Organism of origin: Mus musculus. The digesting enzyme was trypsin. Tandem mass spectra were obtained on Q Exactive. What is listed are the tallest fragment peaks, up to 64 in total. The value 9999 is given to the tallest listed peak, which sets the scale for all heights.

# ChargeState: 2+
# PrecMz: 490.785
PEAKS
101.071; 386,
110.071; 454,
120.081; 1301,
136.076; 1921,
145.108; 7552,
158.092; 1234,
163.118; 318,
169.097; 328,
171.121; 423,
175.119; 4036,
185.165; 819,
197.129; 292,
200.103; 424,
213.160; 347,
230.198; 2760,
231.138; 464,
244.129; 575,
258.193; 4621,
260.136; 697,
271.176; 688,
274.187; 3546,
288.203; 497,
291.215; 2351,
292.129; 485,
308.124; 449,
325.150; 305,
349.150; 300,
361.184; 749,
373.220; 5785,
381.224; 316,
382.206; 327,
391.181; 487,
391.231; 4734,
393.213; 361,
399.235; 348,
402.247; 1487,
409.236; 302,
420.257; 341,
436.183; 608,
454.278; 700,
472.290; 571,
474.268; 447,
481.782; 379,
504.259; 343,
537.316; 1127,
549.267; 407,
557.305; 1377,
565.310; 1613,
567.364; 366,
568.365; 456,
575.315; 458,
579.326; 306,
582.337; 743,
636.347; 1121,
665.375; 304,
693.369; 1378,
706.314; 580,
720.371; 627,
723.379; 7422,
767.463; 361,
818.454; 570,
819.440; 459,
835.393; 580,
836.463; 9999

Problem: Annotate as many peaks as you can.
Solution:
Q immonium: 101.071
Y immonium: 136.076
tag ion: 145.108
y1-NH3: 158.092
y1: 175.119
a1: 230.198
b1: 258.193
y2-NH3: 271.176
y2: 288.203
internal SGY: 308.124
internal GYQ: 349.150
y3-NH3: 399.235
b3: 402.247
internal SGYQ: 436.183
parent-H2O^2: 481.782
a4: 537.316
b4: 565.310
y4: 579.326
y5: 636.347
a5: 665.375
b5: 693.369
y6: 723.379

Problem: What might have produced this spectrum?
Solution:
- [iTRAQ4plex]-LSGYQLR (very strong)

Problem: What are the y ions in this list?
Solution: y1, y2, y4, y5 and y6.

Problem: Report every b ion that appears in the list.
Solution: b1, b3, b4 and b5.

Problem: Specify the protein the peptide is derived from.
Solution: ER membrane protein complex subunit 1 (Emc1, Q8C7X2), residues 685 to 691; the same sequence is also encoded elsewhere (other genes: 1).

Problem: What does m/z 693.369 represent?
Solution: You are looking at b5 at m/z 693.369, which corresponds to the first 5 residues (LSGYQ), charge 1+.